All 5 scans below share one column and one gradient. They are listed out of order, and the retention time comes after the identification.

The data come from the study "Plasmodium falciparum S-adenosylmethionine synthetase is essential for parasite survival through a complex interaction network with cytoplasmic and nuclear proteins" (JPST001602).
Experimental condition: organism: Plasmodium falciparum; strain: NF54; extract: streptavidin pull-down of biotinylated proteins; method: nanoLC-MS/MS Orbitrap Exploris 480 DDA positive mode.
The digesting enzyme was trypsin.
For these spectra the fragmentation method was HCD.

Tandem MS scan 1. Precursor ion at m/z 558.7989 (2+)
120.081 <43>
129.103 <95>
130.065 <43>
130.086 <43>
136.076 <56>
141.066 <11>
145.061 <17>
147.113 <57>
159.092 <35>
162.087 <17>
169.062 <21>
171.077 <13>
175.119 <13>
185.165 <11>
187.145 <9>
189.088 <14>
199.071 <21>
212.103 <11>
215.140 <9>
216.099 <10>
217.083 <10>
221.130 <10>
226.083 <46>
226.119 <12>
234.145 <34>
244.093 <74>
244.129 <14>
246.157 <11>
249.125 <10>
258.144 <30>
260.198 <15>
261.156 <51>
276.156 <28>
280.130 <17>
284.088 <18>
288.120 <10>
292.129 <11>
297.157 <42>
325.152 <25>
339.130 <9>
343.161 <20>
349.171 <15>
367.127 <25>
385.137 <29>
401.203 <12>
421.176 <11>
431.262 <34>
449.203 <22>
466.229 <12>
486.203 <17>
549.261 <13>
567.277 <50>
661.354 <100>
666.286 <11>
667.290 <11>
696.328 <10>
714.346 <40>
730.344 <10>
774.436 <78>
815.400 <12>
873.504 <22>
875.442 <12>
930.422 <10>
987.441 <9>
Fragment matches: 147.113 [y(1)] | 261.156 [y(2)] | 431.262 [y(4)] | 661.354 [y(6)] | 774.436 [y(7)] | 873.504 [y(8)] | 244.093 [b(2)] | 343.161 [b(3)] | 129.103 [y(1)-H2O] | 130.086 [y(1)-NH3] | 244.129 [y(2)-NH3] | 226.083 [b(2)-H2O] | 325.152 [b(3)-H2O] | 216.099 [a(2)] | 288.120 [TEG internal] | 401.203 [LTEG internal]
Best match: ENVLTEGINK
Conf.: 99%
Eluted at 22.8 min

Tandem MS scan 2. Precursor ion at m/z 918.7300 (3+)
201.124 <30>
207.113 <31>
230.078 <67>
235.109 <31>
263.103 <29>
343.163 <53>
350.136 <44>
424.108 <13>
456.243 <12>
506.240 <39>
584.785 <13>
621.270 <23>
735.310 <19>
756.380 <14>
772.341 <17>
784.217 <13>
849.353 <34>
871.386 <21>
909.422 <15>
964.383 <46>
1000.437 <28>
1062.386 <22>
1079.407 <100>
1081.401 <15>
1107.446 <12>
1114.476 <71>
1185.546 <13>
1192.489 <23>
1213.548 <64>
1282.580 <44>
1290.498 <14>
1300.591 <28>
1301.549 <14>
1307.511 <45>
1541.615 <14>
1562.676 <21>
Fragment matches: 506.240 [y(4)] | 621.270 [y(5)] | 735.310 [y(6)] | 849.353 [y(7)] | 964.383 [y(8)] | 1079.407 [y(9)] | 1192.489 [y(10)] | 1307.511 [y(11)] | 1541.615 [y(13)] | 230.078 [b(2)] | 343.163 [b(3)] | 456.243 [b(4)] | 756.380 [b(6)] | 871.386 [b(7)] | 1000.437 [b(8)] | 1114.476 [b(9)] | 1213.548 [b(10)] | 1300.591 [b(11)] | 1562.676 [b(13)] | 1062.386 [y(9)-NH3] | 1290.498 [y(11)-NH3] | 1282.580 [b(11)-H2O] | 207.113 [SF-CO internal] | 235.109 [SF internal] | 263.103 [FD internal] | 350.136 [SFD internal]
Best match: DNLIYHDENVSFDIDDNNDNNMK
Conf.: 99%
Eluted at 30.2 min

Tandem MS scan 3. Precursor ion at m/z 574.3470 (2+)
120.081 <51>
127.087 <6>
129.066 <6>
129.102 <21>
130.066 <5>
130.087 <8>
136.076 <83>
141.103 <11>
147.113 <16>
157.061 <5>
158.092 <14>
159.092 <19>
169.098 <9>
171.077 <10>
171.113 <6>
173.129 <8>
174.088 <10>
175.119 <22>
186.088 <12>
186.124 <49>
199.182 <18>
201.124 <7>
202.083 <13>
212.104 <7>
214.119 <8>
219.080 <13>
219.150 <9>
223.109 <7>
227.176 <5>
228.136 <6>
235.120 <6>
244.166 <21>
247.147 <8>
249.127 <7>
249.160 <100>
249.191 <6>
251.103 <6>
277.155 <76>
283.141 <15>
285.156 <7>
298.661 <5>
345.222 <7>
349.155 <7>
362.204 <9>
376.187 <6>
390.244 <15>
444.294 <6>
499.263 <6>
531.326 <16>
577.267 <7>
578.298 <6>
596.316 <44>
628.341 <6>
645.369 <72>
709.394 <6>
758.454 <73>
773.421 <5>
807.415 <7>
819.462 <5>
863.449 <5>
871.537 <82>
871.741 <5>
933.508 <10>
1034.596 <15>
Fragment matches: 175.119 [y(1)] | 345.222 [y(3)] | 444.294 [y(4)] | 531.326 [y(5)] | 645.369 [y(6)] | 758.454 [y(7)] | 871.537 [y(8)] | 1034.596 [y(9)] | 277.155 [b(2)] | 158.092 [y(1)-NH3] | 628.341 [y(6)-NH3] | 249.160 [a(2)] | 171.113 [VA internal] | 174.088 [NS-CO internal] | 199.182 [LI-CO internal] | 202.083 [NS internal] | 227.176 [LI internal] | 228.136 [IN internal] | 136.076 [Y immonium]
Best match: LYLINSVAVR
Conf.: 99%
Eluted at 32.2 min

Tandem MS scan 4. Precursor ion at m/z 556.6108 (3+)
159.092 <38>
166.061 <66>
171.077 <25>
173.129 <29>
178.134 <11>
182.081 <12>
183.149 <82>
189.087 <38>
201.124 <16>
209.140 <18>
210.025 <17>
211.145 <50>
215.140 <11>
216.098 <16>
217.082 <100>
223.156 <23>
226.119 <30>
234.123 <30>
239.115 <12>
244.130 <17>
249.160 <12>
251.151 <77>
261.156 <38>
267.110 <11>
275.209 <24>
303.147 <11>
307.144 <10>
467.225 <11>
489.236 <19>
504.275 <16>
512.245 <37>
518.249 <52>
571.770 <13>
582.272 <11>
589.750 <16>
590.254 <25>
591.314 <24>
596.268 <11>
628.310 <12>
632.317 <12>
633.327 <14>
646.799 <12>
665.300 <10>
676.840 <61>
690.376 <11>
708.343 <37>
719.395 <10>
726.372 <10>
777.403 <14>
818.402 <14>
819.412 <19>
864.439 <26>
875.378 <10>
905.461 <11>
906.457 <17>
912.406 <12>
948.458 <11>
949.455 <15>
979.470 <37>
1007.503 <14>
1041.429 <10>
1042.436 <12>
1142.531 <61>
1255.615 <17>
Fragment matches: 275.209 [y(2)] | 504.275 [y(4)] | 591.314 [y(5)] | 690.376 [y(6)] | 777.403 [y(7)] | 864.439 [y(8)] | 979.470 [y(9)] | 1142.531 [y(10)] | 571.770 [y(10)++] | 1255.615 [y(11)] | 628.310 [y(11)++] | 676.840 [y(12)++] | 726.372 [y(13)++] | 217.082 [b(2)] | 244.130 [y(4)-NH3++] | 189.087 [a(2)] | 489.236 [PLYD internal]
Best match: TDVPLYDSSVSNDKK
Conf.: 99%
Eluted at 21.7 min

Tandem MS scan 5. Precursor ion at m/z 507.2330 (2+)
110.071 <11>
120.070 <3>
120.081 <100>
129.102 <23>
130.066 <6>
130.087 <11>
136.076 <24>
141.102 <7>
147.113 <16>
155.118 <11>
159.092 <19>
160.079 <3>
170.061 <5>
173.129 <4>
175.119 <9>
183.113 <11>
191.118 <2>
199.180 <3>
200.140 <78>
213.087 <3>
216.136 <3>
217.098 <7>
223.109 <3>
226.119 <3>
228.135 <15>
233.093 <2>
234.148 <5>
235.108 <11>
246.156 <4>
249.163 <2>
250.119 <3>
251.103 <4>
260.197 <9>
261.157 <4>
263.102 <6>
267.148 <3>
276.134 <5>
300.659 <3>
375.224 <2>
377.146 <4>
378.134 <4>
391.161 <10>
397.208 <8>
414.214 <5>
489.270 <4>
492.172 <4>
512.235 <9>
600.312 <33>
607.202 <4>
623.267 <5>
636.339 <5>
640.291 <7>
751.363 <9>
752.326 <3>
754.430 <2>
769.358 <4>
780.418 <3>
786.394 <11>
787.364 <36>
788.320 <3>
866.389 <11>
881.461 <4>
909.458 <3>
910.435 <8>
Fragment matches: 147.113 [y(1)] | 260.197 [y(2)] | 375.224 [y(3)] | 489.270 [y(4)] | 636.339 [y(5)] | 751.363 [y(6)] | 866.389 [y(7)] | 263.102 [b(2)] | 378.134 [b(3)] | 129.102 [y(1)-H2O] | 130.087 [y(1)-NH3] | 235.108 [a(2)] | 377.146 [DFN internal] | 492.172 [DDFN internal] | 120.081 [F immonium]
Best match: FDDFNDIK
Conf.: 99%
Eluted at 24.4 min